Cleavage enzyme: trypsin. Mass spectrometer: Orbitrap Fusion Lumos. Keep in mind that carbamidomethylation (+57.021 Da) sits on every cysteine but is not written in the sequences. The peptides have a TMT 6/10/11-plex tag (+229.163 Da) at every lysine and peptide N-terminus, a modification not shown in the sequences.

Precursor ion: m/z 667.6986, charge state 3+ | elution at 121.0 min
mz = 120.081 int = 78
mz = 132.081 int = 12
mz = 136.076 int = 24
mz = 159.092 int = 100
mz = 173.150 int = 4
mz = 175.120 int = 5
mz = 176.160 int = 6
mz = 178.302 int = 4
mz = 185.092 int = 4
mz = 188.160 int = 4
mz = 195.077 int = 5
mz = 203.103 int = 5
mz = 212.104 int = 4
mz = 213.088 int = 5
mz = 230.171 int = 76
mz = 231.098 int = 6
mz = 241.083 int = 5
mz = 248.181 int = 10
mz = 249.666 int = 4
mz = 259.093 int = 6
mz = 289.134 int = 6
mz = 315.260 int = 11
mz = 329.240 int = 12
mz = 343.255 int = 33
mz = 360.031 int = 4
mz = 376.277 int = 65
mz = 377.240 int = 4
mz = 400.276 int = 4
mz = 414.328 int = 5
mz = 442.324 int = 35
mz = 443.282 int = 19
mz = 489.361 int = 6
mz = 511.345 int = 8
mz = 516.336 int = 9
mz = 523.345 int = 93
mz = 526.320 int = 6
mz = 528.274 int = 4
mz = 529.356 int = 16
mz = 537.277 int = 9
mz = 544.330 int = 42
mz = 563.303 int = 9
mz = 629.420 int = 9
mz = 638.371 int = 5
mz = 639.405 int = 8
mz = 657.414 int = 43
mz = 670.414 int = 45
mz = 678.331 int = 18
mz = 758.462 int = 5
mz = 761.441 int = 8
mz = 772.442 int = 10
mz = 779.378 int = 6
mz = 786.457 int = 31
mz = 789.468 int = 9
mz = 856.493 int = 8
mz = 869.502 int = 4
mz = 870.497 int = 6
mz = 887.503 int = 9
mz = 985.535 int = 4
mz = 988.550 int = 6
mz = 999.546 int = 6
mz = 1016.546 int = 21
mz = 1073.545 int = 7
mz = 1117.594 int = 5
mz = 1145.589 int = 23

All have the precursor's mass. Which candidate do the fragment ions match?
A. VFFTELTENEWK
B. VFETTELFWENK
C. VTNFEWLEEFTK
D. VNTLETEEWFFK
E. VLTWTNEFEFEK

Choice D, VNTLETEEWFFK. Tally of matched b and y ions: 2 for A, 2 for B, 3 for C, 13 for D and 3 for E.

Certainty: 0.99
Ions assigned: y1 (376.277), y2 (523.345), y3 (670.414), y4 (856.493), y5 (985.535), b1 (329.240), b2 (443.282), b3 (544.330), b4 (657.414), b5 (786.457), b6 (887.503), b7 (1016.546), b8 (1145.589), b3-H2O (526.320), b4-H2O (639.405), b6-H2O (869.502), a3 (516.336), a4 (629.420), a5 (758.462), a7 (988.550), a8 (1117.594), ET-CO internal (203.103), ET-H2O internal (213.088), ET internal (231.098), EE-H2O internal (241.083), EE internal (259.093), Imm-F (120.081), Imm-W (159.092), whole tag (230.171)